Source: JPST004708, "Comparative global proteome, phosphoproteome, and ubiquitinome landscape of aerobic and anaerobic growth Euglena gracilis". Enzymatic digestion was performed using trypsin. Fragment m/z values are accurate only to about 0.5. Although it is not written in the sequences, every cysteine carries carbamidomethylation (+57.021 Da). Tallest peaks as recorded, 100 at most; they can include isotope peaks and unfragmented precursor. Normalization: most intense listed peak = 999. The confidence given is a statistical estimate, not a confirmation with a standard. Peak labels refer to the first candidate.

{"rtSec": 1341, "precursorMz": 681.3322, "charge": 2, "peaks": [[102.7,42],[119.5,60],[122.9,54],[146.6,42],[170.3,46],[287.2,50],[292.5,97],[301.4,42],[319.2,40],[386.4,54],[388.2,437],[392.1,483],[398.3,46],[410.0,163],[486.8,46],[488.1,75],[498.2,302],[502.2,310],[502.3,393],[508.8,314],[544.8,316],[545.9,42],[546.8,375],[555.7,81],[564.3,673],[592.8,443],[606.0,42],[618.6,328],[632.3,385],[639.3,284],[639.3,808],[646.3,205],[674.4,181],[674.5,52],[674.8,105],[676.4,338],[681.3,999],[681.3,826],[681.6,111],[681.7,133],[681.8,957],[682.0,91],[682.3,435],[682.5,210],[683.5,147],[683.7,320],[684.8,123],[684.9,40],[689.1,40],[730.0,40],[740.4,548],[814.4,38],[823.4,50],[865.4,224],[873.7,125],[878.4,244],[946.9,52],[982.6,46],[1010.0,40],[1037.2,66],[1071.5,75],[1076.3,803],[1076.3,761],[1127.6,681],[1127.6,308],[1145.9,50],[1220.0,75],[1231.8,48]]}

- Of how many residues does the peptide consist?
  Peptide length = 12 residues.

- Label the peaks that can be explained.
  y4 502.3, b10++ 544.8, y10-H2O++ or y10-NH3++ 555.7, y10++ 564.3, y5 639.3, y11++ 646.3, y6 740.4, y10 1127.6

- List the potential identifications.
  AYGGCLTHDLVR, 0.99